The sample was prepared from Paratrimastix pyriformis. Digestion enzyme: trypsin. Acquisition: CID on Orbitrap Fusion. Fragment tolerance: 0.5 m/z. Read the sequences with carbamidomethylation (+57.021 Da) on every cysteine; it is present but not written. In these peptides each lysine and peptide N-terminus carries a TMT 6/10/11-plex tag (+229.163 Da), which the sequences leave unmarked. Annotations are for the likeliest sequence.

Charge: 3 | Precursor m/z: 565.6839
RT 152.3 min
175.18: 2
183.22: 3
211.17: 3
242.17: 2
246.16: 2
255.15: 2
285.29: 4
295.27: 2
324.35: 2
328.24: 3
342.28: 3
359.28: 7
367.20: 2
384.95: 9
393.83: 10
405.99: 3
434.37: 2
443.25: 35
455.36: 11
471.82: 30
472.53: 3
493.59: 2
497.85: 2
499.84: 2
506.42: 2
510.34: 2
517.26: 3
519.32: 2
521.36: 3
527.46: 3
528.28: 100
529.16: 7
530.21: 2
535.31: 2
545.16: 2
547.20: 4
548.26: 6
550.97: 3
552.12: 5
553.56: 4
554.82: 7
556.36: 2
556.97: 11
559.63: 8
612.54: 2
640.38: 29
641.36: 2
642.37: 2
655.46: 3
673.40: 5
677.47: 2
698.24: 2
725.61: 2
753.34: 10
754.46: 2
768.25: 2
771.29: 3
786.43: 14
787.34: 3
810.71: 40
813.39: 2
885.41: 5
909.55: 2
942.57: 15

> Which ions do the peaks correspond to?
175.18 -> y(1) +R; 246.16 -> y(2) +A; 359.28 -> y(3) +L; 640.38 -> y(6) +APL; 753.34 -> y(7) +L; 810.71 -> y(8) +G; 909.55 -> y(9) +V; 455.36 -> y(9)++; 673.40 -> b(5); 786.43 -> b(6) +L; 393.83 -> b(6)++; 443.25 -> b(7)++ +V; 942.57 -> b(8) +G; 471.82 -> b(8)++; 528.28 -> b(9)++ +L; 655.46 -> b(5)-H2O; 641.36 -> y(6) M+1; 754.46 -> y(7) M+1; 787.34 -> b(6) M+1

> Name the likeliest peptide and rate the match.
{"GLDGTLVGLAPLLAR": "99%"}